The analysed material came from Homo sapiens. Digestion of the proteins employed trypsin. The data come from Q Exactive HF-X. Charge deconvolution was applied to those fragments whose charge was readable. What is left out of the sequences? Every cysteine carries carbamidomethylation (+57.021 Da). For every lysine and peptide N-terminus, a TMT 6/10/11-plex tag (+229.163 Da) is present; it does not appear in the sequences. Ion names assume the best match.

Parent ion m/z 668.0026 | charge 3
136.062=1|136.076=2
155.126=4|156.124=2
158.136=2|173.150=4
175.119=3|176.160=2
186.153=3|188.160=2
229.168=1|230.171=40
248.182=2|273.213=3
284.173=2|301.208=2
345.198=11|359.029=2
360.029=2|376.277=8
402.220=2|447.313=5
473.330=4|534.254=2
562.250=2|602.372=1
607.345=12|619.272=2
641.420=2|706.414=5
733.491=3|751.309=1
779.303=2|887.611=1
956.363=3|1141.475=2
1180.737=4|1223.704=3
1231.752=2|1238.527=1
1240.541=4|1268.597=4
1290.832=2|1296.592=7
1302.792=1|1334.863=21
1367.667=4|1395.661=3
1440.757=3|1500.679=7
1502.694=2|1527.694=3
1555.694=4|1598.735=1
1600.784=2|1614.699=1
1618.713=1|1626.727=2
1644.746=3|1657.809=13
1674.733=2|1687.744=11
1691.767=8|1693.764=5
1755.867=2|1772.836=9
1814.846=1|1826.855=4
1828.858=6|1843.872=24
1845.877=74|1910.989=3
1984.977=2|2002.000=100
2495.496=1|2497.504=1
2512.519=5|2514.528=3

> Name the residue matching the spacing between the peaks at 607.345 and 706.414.
Taking the difference yields 99.069, in agreement with valine (V), residue mass 99.068.

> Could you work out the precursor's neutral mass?
Neutral mass: 2000.986 Da; formula: (m/z − 1.00728) × 3.

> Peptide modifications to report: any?
Nope.

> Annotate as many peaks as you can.
cleaved tag = 230.171, b1 = 345.198, y1 = 376.277, b2 = 402.220, y2 = 447.313, a3 = 534.254, b3 = 562.250, y3 = 607.345, b4 = 619.272, y4 = 706.414, a5 = 751.309, b5 = 779.303, y6 = 1223.704, a7 = 1268.597, b7 = 1296.592, a8 = 1367.667, b8 = 1395.661, y8 = 1440.757, a9 = 1527.694, b9 = 1555.694, a10 = 1598.735, y9 = 1600.784, b10 = 1626.727, y10 = 1657.809, precursor = 2002.000

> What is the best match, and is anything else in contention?
DGCGCCKVCAK
Chance of being right: 0.99

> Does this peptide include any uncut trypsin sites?
1, C-terminal to K7.

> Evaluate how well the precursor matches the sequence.
The m/z should be 668.0030 in theory, so the error is -0.7 ppm.

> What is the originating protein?
CCN family member 1 (CCN1, O00622), residues 48 to 58.